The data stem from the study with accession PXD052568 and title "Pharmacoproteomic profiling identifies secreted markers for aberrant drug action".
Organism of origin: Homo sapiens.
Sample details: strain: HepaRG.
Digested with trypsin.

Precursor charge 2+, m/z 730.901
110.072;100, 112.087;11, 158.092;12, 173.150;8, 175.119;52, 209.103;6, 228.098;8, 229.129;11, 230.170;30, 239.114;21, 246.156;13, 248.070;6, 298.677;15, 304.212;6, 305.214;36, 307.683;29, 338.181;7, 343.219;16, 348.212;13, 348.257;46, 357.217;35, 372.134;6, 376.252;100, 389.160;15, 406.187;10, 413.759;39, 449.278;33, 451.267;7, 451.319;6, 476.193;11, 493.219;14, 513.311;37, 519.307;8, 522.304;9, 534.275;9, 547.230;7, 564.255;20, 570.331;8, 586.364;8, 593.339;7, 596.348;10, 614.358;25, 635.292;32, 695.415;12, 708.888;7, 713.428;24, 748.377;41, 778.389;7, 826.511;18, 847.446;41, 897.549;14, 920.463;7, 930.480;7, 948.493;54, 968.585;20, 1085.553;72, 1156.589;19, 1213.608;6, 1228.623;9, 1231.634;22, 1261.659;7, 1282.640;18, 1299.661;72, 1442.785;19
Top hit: [TMTpro]-AHTVLAASC[Carbamidomethyl]AR (0.99)
PTMs: a TMTpro tag on the N-terminus and carbamidomethylation on C9 | Formula: C55[13C]7H106N18[15N]2O18S | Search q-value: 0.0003 | From protein: Protein THEM6 (THEM6, Q8WUY1) | Precursor neutral mass: 1459.787 Da | Stretches of unproven order: none
Ion assignments:
- 175.119: y1
- 246.156: y2
- 406.187: y3
- 493.219: y4
- 564.255: y5
- 635.292: y6
- 748.377: y7
- 847.446: y8
- 948.493: y9
- 1085.553: y10
- 376.252: b1
- 513.311: b2
- 614.358: b3
- 713.428: b4
- 826.511: b5
- 413.759: b5 2+
- 897.549: b6
- 449.278: b6 2+
- 968.585: b7
- 158.092: y1-NH3
- 229.129: y2-NH3
- 389.160: y3-NH3
- 476.193: y4-NH3
- 547.230: y5-NH3
- 930.480: y9-H2O
- 534.275: y10-H2O 2+
- 596.348: b3-H2O
- 695.415: b4-H2O
- 519.307: b8-H2O 2+
- 348.257: a1
- 586.364: a3
- 239.114: HT internal
- 248.070: SC[Carbamidomethyl] internal
- 338.181: HTV internal
- 451.267: HTVL internal
- 110.072: imm(H)
- 112.087: imm(R-NH3)
- 305.214: whole tag